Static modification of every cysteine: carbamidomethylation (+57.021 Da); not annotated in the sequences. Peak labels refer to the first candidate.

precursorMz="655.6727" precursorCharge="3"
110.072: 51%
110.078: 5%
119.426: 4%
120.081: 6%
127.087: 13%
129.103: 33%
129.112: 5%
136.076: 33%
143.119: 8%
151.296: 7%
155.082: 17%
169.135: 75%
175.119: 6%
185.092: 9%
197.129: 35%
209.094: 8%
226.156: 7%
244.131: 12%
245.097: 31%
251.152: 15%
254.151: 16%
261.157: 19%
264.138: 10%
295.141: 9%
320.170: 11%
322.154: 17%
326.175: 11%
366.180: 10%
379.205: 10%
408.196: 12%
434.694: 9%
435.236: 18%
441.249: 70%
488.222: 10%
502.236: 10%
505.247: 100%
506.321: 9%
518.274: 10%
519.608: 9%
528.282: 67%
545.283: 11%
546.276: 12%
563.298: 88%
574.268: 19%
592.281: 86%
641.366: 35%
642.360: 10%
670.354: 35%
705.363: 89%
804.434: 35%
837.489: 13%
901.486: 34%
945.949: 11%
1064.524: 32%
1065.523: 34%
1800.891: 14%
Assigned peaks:
mz,ion
505.247,y4
705.363,y6
563.298,b5
592.281,y5
169.135,internal-PV-CO
441.249,y4-CH4SO
528.282,y5-CH4SO
110.072,imm H
197.129,internal-PV
804.434,y7
641.366,y6-CH4SO
1065.523,b10 13C
901.486,y8
136.076,imm Y
129.103,y1-H2O
1064.524,b10
245.097,internal-PM(ox)
574.268,y5-H2O
261.157,y2
435.236,b4
322.154,b3
155.082,internal-GP
254.151,internal-GPV
251.152,internal-HL
1800.891,b17-H2O
127.087,internal-GP-CO
837.489,y8-CH4SO
408.196,y3
546.276,b5-NH3
244.131,y2-NH3
545.283,b5-H2O
379.205,b7²⁺
488.222,y4-NH3
502.236,internal-PPSYG
185.092,b2
Sequences that fit:
1. PSHLQPPSYGPVLSPM(ox)NK (confident)
Mods: oxidation on M16 | Elemental formula: C88H137N23O26S | Calculated monoisotopic mass: 1963.9826 Da | Backbone bonds with an ion: 12 of 17 | Source protein: Tumor protein p73 (TP73, O15350) | Taxon: Homo sapiens | Order taken from the database: P1-S2, S8-G10, N17-K18

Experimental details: Biological source: Homo sapiens. Proteolysis: trypsin. MS2 fragmentation method: HCD.